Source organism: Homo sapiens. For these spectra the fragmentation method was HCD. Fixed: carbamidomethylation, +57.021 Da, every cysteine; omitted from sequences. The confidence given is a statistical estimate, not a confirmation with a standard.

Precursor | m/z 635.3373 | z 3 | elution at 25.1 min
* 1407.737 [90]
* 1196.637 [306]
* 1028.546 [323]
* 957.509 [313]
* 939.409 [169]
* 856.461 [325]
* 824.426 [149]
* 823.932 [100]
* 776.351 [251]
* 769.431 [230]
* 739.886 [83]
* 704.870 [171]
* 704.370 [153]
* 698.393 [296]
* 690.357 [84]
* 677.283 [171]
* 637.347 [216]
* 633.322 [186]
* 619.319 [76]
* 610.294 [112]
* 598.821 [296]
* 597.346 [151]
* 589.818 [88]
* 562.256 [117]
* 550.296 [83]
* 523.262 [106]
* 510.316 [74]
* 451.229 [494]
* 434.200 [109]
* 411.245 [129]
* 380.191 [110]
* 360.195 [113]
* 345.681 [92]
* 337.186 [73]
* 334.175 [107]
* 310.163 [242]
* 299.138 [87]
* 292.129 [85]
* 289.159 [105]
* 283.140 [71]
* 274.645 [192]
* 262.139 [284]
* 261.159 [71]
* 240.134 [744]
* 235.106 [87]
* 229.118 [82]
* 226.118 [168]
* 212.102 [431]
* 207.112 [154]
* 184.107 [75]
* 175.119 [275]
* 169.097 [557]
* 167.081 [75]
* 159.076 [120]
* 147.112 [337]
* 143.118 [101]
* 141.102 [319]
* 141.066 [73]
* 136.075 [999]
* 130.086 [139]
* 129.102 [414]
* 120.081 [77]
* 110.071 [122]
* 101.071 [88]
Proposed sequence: ASVPAAPNPAATSATSVHVR, probability 99%
Mods: none
Calculated monoisotopic mass: 1902.9912 Da
Precursor error: -0.6 ppm
Cleavages seen: 15 of 19
Measured neutral mass: 1902.990 Da
Order taken from the database: A1-S2, P4-A5, P7-N8, H18-V19
Explained peaks: 110.071 [imm H]; 141.066 [b2-H2O+]; 159.076 [b2+]; 175.119 [y1+]; 240.134 [b3-H2O+]; 283.140 [internal-APN]; 337.186 [b4-H2O+]; 380.191 [internal-APNP]; 411.245 [y3+]; 451.229 [internal-PAAPN]; 510.316 [y4+]; 550.296 [y11++]; 589.818 [y12-H2O++]; 597.346 [y5+]; 598.821 [y12++]; 690.357 [b8-H2O+]; 698.393 [y6+]; 704.370 [y14++]; 704.870 [y14++ isotope]; 739.886 [y15++]; 769.431 [y7+]; 823.932 [y17++]; 824.426 [y17++ isotope]; 856.461 [y8+]; 957.509 [y9+]; 1028.546 [y10+]; 1196.637 [y12+]; 1407.737 [y14+]